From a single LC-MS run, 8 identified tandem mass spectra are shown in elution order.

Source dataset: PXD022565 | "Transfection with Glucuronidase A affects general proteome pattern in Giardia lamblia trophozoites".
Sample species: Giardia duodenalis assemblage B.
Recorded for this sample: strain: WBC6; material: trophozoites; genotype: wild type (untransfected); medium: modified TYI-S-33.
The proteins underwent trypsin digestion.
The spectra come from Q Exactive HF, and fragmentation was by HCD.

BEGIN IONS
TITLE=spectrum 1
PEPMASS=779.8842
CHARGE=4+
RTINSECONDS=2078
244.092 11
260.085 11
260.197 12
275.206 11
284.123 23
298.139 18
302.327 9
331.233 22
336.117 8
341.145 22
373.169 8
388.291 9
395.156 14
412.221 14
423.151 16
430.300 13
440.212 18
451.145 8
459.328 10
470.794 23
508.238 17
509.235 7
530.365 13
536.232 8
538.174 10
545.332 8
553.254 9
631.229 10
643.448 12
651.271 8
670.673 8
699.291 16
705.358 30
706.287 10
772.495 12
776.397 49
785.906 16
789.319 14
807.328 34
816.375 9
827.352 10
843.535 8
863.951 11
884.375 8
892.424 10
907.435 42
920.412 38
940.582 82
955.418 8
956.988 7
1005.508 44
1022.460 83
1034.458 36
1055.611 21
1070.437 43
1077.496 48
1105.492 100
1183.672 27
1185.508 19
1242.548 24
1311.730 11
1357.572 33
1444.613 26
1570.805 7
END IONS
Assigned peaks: int. GEG at 244.092, int. SGD at 260.085, y2 at 275.206, int. PGE at 284.123, int. PAE at 298.139, int. PGEG at 341.145, int. EGVS at 373.169, y3 at 388.291, int. PGEGV at 440.212, y4 at 459.328, y9++ at 470.794, y5 at 530.365, b10++ at 553.254, y6 at 643.448, y22+++ at 670.673, y15-NH3++ at 705.358, b6 at 706.287, y7 at 772.495, y17++ at 785.906, b7-H2O at 789.319, b7 at 807.328, b16++ at 816.375, y8 at 843.535, y19++ at 863.951, a8 at 892.424, b8 at 920.412, y9 at 940.582, y21++ at 956.988, y22++ at 1005.508, b9 at 1034.458, y10 at 1055.611, a10 at 1077.496, b10 at 1105.492, y12 at 1183.672, b11-NH3 at 1185.508, b12-NH3 at 1242.548, y14 at 1311.730, y17 at 1570.805
Peptide: SMSRDETINAPGEGVSGDGAGADPAELAALKK via the M+2 peak
Estimated confidence: 99%
Alternative assignments: none
Modified residues: none
Formula: C128H212N38O50S
Theoretical neutral mass: 3113.4935 Da
Bond coverage: 20 of 31

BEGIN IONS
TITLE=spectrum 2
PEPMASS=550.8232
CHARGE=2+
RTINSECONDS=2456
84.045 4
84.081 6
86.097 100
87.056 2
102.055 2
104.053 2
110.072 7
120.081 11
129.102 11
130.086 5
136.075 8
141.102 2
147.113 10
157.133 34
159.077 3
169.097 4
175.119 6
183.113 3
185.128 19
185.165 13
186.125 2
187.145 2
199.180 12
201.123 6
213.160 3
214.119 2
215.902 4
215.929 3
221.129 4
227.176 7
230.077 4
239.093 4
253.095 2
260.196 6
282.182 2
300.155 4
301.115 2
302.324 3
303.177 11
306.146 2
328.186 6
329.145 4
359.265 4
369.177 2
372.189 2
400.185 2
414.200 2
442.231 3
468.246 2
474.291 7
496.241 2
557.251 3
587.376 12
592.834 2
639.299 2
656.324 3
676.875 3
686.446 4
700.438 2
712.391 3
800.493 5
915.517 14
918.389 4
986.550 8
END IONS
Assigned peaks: imm(K-NH3) at 84.081, imm(L/I) at 86.097, imm(N) at 87.056, y1-H2O at 129.102, y1-NH3 at 130.086, y1 at 147.113, a2 at 157.133, b2 at 185.128, int. VL-CO at 185.165, int. NV-CO at 186.125, int. VL at 213.160, int. NV at 214.119, int. DN at 230.077, y2 at 260.196, b3 at 300.155, int. ADN at 301.115, int. VLD at 328.186, int. DNV at 329.145, y3 at 359.265, int. ADNV at 400.185, b4 at 414.200, int. DNVL at 442.231, y4 at 474.291, b5-NH3 at 496.241, y5 at 587.376, y6 at 686.446, y7 at 800.493, y8 at 915.517, y9 at 986.550
Peptide: LADNVLDVIK via the M+1 peak
Estimated confidence: 95%
Alternative assignments: none
Modified residues: none
Formula: C49H86N12O16
Theoretical neutral mass: 1098.6285 Da
Bond coverage: 9 of 9

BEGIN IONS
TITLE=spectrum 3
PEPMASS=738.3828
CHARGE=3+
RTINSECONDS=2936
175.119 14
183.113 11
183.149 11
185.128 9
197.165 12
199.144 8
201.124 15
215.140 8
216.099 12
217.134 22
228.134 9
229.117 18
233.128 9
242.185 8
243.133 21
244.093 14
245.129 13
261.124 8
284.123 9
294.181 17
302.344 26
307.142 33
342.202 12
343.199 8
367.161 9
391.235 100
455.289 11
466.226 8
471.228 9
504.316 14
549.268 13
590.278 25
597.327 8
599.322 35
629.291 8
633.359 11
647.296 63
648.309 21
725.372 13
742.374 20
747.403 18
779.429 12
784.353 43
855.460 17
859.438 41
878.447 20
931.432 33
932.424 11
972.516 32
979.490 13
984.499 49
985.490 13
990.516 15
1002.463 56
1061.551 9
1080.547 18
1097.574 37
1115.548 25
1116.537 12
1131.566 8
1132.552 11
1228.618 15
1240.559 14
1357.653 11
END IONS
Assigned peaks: b2 at 242.185, y2 at 307.142, y4 at 590.278, b11-NH3++ at 597.327, y5 at 647.296, b7 at 742.374, y6 at 784.353, b8 at 855.460, y7 at 931.432, b9 at 984.499, y8 at 1002.463, b10-NH3 at 1080.547, b10 at 1097.574, y9 at 1115.548, y10 at 1228.618, y11 at 1357.653
Peptide: KINEAGELELIAFHGPWC[Carbamidomethyl]K via the M+1 peak
Estimated confidence: 99%
Alternative assignments: none
Modified residues: carbamidomethylation on C18
Formula: C101H154N26O28S
Theoretical neutral mass: 2211.1147 Da
Bond coverage: 11 of 18

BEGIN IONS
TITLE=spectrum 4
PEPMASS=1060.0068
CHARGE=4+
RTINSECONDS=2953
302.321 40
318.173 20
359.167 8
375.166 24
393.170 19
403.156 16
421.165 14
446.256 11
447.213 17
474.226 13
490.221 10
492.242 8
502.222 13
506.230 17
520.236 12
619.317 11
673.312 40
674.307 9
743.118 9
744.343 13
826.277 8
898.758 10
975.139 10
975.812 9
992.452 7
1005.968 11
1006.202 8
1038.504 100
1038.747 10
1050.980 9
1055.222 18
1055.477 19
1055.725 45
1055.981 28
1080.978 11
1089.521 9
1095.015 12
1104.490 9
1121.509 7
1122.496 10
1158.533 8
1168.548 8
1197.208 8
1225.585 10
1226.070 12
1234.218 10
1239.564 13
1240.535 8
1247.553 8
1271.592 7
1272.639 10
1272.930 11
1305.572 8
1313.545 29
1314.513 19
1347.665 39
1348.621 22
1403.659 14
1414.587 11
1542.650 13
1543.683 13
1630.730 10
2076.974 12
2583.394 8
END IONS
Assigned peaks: y3 at 318.173, int. PFN at 359.167, b4-H2O at 403.156, b4 at 421.165, y4 at 447.213, a5 at 492.242, b5-H2O at 502.222, b5 at 520.236, int. PFNFI at 619.317, y6 at 673.312, y7 at 744.343, y24+++ at 898.758, y26+++ at 975.139, y9 at 992.452, y19++ at 1038.504, precursor-NH3++++ at 1055.477, precursor-NH3++++ M+1 at 1055.725, precursor-NH3++++ M+2 at 1055.981, b18++ at 1080.978, y10-NH3 at 1104.490, y10 at 1121.509, y22++ at 1225.585, y32+++ at 1239.564, y33+++ at 1272.639, b11 at 1313.545, y24++ at 1347.665, b12 at 1414.587, b13 at 1542.650
Peptide: ESGFVENC[Carbamidomethyl]KFDTKPFNFIPGERPIGFTETFAPEEGNK via the M+1 peak
Estimated confidence: 90%
Alternative assignments: none
Modified residues: carbamidomethylation on C8
Formula: C192H279N47O60S
Theoretical neutral mass: 4234.9946 Da
Bond coverage: 13 of 36

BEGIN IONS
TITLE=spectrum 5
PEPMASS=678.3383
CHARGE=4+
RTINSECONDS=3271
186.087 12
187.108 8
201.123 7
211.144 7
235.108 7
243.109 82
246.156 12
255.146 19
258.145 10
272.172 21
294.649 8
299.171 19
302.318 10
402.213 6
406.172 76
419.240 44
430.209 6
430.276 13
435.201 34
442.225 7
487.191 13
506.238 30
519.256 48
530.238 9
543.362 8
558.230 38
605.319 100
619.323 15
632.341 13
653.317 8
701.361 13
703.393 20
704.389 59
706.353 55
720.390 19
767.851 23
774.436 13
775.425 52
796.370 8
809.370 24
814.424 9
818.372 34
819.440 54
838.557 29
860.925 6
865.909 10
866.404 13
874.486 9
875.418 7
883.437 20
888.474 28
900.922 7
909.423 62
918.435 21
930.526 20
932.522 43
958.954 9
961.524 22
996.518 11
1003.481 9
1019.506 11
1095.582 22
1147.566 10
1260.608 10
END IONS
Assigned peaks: int. AN at 186.087, int. SV at 187.108, int. IS at 201.123, int. PL at 211.144, a2 at 235.108, y2-NH3 at 255.146, int. SVA at 258.145, y2 at 272.172, y4-NH3++ at 294.649, y3-NH3 at 402.213, y3 at 419.240, b4 at 487.191, a5 at 530.238, b5 at 558.230, y4 at 605.319, b12++ at 653.317, y5 at 704.389, b14++ at 767.851, y6 at 775.425, b15-H2O++ at 809.370, b15++ at 818.372, b16-H2O++ at 865.909, b16-NH3++ at 866.404, y7 at 874.486, b17-H2O++ at 909.423, b17++ at 918.435, b18-H2O++ at 958.954, y8 at 961.524, b19++ at 1003.481, y18-NH3++ at 1019.506
Peptide: DFSHAPLDITHANDTISVAVWFPR via the M+1 peak
Estimated confidence: 99%
Alternative assignments: none
Modified residues: none
Formula: C124H181N33O36
Theoretical neutral mass: 2708.3347 Da
Bond coverage: 12 of 23

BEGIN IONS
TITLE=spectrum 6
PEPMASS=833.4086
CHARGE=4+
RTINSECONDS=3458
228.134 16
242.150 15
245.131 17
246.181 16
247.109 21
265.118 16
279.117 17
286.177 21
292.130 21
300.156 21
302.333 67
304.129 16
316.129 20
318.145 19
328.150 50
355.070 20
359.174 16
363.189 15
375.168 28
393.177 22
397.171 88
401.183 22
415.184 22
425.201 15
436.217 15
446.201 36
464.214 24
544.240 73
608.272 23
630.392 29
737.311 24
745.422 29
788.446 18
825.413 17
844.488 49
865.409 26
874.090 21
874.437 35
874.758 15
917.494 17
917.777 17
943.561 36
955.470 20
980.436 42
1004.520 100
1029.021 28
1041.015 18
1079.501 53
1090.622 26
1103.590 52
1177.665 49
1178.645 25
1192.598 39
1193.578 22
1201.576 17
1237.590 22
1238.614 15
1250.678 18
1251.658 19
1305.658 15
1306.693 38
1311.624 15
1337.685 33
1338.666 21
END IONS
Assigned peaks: int. TAL at 286.177, b3 at 292.130, y3 at 363.189, b4-H2O at 375.168, b4 at 393.177, a5 at 436.217, b5-H2O at 446.201, b5 at 464.214, y6 at 608.272, y7 at 737.311, y8 at 865.409, y24+++ at 874.090, y25+++ at 917.777, y26+++ at 955.470, y9 at 980.436, y10 at 1079.501, y11 at 1192.598, y22++ at 1201.576, y12 at 1305.658
Peptide: AGYTALMFASQMGHTEVVQLLVDKEGGMTDK via the M+3 peak
Estimated confidence: 85%
Alternative assignments: none
Modified residues: none
Formula: C144H231N37O47S3
Theoretical neutral mass: 3326.5985 Da
Bond coverage: 14 of 30
Source protein: Protein 21.1 (QR46_3190, A0A132NRW5)
Position in protein: 371-401
Organism: Giardia duodenalis

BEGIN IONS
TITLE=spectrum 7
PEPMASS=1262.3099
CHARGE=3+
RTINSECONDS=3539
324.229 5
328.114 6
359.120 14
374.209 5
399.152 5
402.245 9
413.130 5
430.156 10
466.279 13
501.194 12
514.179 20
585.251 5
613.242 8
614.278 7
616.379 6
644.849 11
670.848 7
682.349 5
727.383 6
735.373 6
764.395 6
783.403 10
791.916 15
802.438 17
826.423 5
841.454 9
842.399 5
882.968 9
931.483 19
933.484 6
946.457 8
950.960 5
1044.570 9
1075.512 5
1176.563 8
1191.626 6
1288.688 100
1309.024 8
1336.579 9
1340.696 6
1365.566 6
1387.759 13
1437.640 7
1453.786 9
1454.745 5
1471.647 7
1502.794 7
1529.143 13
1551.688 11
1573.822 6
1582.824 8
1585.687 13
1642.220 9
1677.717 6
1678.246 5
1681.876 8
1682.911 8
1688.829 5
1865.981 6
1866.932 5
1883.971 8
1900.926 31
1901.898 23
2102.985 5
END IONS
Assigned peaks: b3 at 324.229, int. PDD at 328.114, int. PIY at 374.209, int. PDDA at 399.152, y3 at 402.245, int. PDDAD at 514.179, int. PDDADV at 613.242, y5 at 616.379, y11++ at 644.849, b12++ at 670.848, b13++ at 727.383, b6 at 764.395, b14-NH3++ at 783.403, b14++ at 791.916, y7 at 802.438, b15++ at 841.454, b16-H2O++ at 882.968, y8 at 931.483, b17-H2O++ at 933.484, y17++ at 950.960, y9 at 1044.570, y10 at 1191.626, y11 at 1288.688, b12 at 1340.696, y12 at 1387.759, b13 at 1453.786, y13 at 1502.794, y14 at 1573.822, b14 at 1582.824, b15 at 1681.876, y15 at 1688.829, b17-H2O at 1865.981, b17-NH3 at 1866.932, b17 at 1883.971, y17 at 1900.926, y19 at 2102.985
Peptide: LPIYYNPLHTGAIEVTTPDDADVPFIEGETILNR via the M+1 peak
Estimated confidence: 99%
Alternative assignments: none
Modified residues: none
Formula: C172H263N41O55
Theoretical neutral mass: 3782.9043 Da
Bond coverage: 18 of 33
Source protein: Kinase/ CMGC DYRK (QR46_1381, A0A132NX57)
Position in protein: 876-909
Organism: Giardia duodenalis

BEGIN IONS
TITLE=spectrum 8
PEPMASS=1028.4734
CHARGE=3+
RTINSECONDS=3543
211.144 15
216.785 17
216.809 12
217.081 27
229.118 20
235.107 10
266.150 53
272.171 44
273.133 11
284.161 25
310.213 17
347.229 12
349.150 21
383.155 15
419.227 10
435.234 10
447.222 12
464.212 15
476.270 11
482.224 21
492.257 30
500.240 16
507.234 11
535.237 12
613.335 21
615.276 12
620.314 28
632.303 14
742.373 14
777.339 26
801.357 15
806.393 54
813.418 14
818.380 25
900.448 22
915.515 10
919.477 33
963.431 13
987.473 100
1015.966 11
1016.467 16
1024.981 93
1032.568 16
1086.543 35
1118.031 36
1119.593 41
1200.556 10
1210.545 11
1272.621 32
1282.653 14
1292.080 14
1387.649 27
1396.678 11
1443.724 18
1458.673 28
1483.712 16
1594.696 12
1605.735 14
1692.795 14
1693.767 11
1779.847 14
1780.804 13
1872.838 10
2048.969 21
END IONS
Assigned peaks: b2 at 217.081, int. YA at 235.107, int. PSV-H2O at 266.150, int. PSV at 284.161, y3 at 347.229, int. YAN at 349.150, b4-H2O at 383.155, int. PSVY at 447.222, y4 at 476.270, b5-H2O at 482.224, b5 at 500.240, y5 at 613.335, int. PSVYAN at 632.303, y6 at 742.373, y7 at 813.418, y8 at 900.448, y9 at 987.473, y19-H2O++ at 1015.966, b9-H2O at 1016.467, y19++ at 1024.981, y10 at 1086.543, y20++ at 1118.031, y22++ at 1210.545, y11 at 1272.621, y23++ at 1292.080, y12 at 1387.649, y13 at 1458.673, y14 at 1605.735, y15 at 1692.795, y16 at 1779.847, y19 at 2048.969
Peptide: SEPSVYANWPTASSFADWVSSAEHESLK via the M+1 peak
Estimated confidence: 99%
Alternative assignments: none
Modified residues: none
Formula: C138H196N34O47
Theoretical neutral mass: 3081.3992 Da
Bond coverage: 19 of 27